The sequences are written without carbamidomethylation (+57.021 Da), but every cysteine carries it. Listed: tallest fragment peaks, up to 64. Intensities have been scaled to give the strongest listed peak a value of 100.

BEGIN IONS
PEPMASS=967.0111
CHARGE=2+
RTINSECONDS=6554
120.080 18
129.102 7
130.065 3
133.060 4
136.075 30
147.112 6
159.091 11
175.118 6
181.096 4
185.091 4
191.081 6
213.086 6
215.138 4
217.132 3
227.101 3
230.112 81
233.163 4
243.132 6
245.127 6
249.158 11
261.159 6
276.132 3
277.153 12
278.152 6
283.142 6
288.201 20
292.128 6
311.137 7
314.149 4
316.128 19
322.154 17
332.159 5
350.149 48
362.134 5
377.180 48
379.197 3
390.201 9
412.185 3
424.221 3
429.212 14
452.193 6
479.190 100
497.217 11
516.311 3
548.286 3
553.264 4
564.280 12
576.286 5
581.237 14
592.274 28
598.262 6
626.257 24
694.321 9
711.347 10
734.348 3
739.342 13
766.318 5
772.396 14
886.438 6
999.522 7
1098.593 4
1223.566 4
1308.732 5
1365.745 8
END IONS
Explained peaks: y1 +K 147.112, y6 772.396, y7 +N 886.438, y8 +L 999.522, y9 +V 1098.593, y11 +PI 1308.732, y12 +G 1365.745, b2 +YL 277.153, y1-H2O 129.102, a2 249.158, Imm-Y 136.075, Imm-W 159.091
Assignment: YLYQGPIVLNPWDQVK
Posterior probability: 90%
Alternatives: none in contention
Calculated monoisotopic mass: 1932.0145 Da; Precursor error: -3.6 ppm; Intensity explained: 15%; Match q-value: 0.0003; Source protein: Alpha-S2-casein (CSN1S2, P02663); Position in protein: 113-128; Species: Bos taurus; Neutral mass: 1932.008 Da; Stretches of unproven order: Y1-L2, Y3-Q4, P6-I7, P11-V15

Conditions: The specimen is from Mus musculus. Sample conditions: strain: C57BL/6J; material: quadriceps muscle; extract: multiplexed kinase inhibitor bead enrichment. The protease here was trypsin. Mass spectrometer Q Exactive HF, fragmentation HCD.